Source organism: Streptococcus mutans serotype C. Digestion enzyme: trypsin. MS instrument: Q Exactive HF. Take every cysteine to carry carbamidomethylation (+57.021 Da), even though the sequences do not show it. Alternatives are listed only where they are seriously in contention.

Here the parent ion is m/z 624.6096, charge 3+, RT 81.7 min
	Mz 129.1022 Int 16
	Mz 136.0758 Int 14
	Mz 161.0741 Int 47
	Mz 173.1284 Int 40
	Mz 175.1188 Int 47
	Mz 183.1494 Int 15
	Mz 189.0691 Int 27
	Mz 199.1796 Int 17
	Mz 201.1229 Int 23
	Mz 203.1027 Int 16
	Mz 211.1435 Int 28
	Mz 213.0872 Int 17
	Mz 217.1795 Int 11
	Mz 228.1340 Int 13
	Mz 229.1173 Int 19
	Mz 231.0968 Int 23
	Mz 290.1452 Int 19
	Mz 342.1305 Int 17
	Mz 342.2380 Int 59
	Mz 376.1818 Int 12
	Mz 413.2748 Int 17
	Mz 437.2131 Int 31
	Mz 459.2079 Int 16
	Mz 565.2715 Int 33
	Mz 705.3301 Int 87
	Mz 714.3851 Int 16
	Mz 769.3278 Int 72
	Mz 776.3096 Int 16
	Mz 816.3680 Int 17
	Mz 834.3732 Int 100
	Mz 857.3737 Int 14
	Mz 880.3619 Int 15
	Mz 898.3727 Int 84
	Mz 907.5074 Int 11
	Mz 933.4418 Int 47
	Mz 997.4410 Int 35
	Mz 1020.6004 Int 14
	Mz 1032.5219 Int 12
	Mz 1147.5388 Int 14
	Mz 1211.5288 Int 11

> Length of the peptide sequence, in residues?
Peptide length = 16 residues.

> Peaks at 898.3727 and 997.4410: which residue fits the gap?
Observed 99.0683, residue mass 99.0684, matched to valine (V).

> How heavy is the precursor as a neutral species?
The expression (m/z − 1.00728) × 3 evaluates to 1870.807 Da.

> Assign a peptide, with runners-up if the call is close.
GMETELDVVEGM[Oxidation]QFDR
Estimated confidence: 0.99

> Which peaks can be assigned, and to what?
161.07	a2
175.12	y1
189.07	b2
290.15	y2
437.21	y3
459.21	internal TELD
565.27	y4
705.33	y6-CH4SO
769.33	y6
776.31	b7
834.37	y7-CH4SO
857.37	b8-H2O
880.36	y7-H2O
898.37	y7
933.44	y8-CH4SO
997.44	y8
1147.54	y10-CH4SO
1211.53	y10